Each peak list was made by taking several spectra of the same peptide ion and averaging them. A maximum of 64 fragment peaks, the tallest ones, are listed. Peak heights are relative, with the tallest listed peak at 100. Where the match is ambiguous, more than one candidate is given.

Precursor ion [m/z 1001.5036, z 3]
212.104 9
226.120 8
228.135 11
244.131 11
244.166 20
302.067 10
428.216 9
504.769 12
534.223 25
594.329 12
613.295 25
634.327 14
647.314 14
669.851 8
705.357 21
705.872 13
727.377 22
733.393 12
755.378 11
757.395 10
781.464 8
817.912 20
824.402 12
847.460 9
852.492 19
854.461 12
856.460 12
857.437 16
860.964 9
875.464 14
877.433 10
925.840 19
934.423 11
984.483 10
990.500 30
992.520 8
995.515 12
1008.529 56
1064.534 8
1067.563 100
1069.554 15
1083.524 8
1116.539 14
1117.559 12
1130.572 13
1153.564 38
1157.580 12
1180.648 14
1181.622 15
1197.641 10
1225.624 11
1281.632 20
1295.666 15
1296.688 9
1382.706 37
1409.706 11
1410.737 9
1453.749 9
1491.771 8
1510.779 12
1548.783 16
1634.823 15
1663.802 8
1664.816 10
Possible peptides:
- LAQEK(+27.99)RPDLM(+15.99)IDGPLQYDAAVMADVAK	0.75
- (+27.99)-LAQEKRPDLM(+15.99)IDGPLQYDAAVMADVAK	0.15
The site of the modification is ambiguous.
Annotation for the first candidate: 634.327: y6 | 733.393: y7 | 875.464: y9 | 990.500: y10 | 995.515: precursor-H2O 3+ | 1064.534: b18 2+ | 1116.539: y21-NH3 2+ | 1153.564: y11 | 1281.632: y12 | 1409.706: y25 2+ | 1491.771: y14 | 1548.783: y15 | 1663.802: y16 | 1664.816: y16 isotope

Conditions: Biological source: Escherichia coli. The technique used to fragment the peptides was HCD.